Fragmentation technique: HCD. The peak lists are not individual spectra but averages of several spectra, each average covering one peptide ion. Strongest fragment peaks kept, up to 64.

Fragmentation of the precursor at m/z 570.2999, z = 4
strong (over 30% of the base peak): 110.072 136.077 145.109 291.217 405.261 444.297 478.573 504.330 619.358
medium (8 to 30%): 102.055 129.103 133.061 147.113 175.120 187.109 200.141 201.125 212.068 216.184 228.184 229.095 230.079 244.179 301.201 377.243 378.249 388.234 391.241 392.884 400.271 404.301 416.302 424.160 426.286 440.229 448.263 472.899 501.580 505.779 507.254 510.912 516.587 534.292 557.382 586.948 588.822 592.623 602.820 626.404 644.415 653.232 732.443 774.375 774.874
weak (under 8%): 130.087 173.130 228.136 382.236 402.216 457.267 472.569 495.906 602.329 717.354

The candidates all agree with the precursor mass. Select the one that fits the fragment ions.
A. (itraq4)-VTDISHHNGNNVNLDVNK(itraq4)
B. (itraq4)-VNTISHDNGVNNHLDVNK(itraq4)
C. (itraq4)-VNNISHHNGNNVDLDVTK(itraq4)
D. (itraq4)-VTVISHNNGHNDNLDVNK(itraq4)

Chosen: D ((itraq4)-VTVISHNNGHNDNLDVNK(itraq4)). Count the b and y ions that match: 6 for A, 6 for B, 2 for C and 12 for D.

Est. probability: 0.99
Explained peaks:
110.072,H immonium
145.109,intact tag
173.130,TV-CO internal
200.141,NL-CO internal
201.125,TV internal
216.184,a1+
228.136,NL internal
229.095,NN internal
230.079,ND internal
244.179,b1+
291.217,y1+
382.236,b6-H2O++
388.234,y2-NH3+
391.241,b6++
405.261,y2+
416.302,a3+
424.160,GHND internal
426.286,b3-H2O+
444.297,b3+
448.263,b7++
504.330,y3+
557.382,b4+
602.329,b10++
619.358,y4+
626.404,b5-H2O+
644.415,b5+
732.443,y5+